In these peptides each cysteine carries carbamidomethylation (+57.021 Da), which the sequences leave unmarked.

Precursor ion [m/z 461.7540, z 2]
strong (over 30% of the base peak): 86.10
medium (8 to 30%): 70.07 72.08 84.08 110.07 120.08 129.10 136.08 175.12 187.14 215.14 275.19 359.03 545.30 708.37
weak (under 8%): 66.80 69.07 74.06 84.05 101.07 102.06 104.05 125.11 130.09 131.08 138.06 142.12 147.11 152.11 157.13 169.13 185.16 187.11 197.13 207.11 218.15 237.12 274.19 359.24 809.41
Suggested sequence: LTYGELAR 0.95
PTMs: none
Intensity explained: 53%
Backbone bonds with an ion: 5 of 7
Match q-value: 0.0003
Organism: Myxococcus xanthus
Measured neutral mass: 921.493 Da
Order not fixed by the main ion series: G4-E5, L6-A7
Labelled peaks: L/I immonium at 86.10; Y immonium at 136.08; y6 at 708.37; y1 at 175.12; a2 at 187.14; y5 at 545.30; b2 at 215.14; y7 at 809.41; E-H2O immonium at 84.05; T immonium at 74.06; b2-H2O at 197.13; E immonium at 102.06; y3 at 359.24

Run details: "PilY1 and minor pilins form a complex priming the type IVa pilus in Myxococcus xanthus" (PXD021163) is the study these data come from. Species: Myxococcus xanthus DK 1622. Sample details: strain: DK1622 derivative. The peptides result from digestion with trypsin. Measured on Q Exactive.